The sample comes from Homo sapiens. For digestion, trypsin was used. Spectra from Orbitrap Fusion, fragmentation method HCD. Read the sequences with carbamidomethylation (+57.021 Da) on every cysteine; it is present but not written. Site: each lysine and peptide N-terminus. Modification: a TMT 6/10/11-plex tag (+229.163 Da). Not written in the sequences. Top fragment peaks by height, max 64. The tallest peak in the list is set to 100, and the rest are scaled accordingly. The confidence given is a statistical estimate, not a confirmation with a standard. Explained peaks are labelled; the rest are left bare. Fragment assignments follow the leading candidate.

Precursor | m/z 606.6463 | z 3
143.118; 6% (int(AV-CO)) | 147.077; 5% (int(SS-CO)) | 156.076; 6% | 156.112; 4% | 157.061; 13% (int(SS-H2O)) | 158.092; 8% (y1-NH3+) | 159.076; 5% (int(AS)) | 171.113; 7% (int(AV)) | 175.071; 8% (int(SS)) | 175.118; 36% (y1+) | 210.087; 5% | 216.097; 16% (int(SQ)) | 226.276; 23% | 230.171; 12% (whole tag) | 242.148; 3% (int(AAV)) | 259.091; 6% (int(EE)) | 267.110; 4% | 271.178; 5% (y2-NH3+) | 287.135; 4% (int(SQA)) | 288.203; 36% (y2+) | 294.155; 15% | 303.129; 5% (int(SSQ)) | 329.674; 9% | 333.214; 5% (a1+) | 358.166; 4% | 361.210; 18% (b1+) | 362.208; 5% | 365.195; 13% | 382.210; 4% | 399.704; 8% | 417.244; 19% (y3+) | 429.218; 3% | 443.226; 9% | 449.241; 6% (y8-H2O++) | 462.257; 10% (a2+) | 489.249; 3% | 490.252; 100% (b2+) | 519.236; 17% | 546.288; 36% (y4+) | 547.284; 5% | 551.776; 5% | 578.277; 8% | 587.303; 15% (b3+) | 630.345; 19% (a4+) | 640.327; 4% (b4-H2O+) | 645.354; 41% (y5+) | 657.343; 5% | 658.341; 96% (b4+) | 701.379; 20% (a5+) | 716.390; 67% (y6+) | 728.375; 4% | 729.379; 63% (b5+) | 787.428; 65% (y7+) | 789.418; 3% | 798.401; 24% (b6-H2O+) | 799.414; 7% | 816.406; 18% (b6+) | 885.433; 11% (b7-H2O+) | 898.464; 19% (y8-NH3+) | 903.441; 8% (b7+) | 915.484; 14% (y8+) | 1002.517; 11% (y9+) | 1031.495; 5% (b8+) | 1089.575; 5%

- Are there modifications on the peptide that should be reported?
  No reportable modification.

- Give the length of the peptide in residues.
  A total of 15 residues.

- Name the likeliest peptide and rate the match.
  MEPAASSQAAVEELR (secure)

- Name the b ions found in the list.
  b1, b2, b3, b4, b5, b6, b7 and b8.